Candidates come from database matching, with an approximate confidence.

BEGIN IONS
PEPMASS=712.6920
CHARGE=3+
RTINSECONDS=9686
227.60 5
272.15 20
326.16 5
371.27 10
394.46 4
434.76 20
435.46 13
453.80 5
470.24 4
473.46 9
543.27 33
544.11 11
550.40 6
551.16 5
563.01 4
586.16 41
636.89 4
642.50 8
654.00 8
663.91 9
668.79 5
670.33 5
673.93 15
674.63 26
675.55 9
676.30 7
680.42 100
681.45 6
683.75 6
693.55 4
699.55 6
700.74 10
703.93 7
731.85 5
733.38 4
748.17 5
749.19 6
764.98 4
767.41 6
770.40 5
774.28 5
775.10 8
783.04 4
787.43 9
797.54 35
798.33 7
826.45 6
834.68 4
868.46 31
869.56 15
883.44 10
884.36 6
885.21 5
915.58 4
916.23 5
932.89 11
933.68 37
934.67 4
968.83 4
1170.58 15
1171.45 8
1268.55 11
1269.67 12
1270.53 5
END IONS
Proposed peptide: [TMT6plex]-SMIILQDS[Phospho]APEVGDVPR
Match confidence: near certain, 99%
Alternative assignments: none
Mods: a TMT 6/10/11-plex tag on the N-terminus and phosphorylation on S8
Formula: C86[13C]4H152N22[15N]O32PS
Monoisotopic mass: 2135.0537 Da
Explained intensity: 56%
Bond coverage: 9 of 16
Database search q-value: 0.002
Source protein: SH3 and multiple ankyrin repeat domains protein 3 (Shank3, Q4ACU6)
Observed mass: 2135.054 Da
Residues the ladder does not order: S1-I4, D7-S8, P10-E11, G13-D14, P16-R17
What each peak is: y2 272.15; y3 371.27; y5 543.27; y6 642.50; y8 868.46; y8^2 434.76; y9^2 470.24; y13^2 731.85; b5 787.43; b6 915.58; b9 1268.55; b12^2 797.54; b14^2 883.44; b15^2 932.89; b8-H3PO4^2 550.40; b9-H3PO4 1170.58; b9-H3PO4^2 586.16; precursor-H3PO4^3 680.42; y5 13C 544.11; y8 13C 869.56; b9-H3PO4 13C 1171.45

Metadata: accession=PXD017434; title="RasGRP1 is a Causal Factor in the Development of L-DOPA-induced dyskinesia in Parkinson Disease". The specimen is from Mus musculus. The study asks how striatal RasGRP1 contributes to L-DOPA-induced dyskinesia in a 6-hydroxydopamine lesioned mouse model of Parkinson disease. Striatum from wild type and RasGRP1 knockout mice treated with L-DOPA was analysed by TMT-labelled phosphoproteomics, with both genotypes multiplexed in each plex. The sample: material: striatum; treatment: L-DOPA; extract: phosphopeptide enrichment (Fe-NTA). Proteins were proteolysed with trypsin. Measured on Orbitrap Fusion (CID). Fragment masses are of low resolution, good to about 0.5 m/z.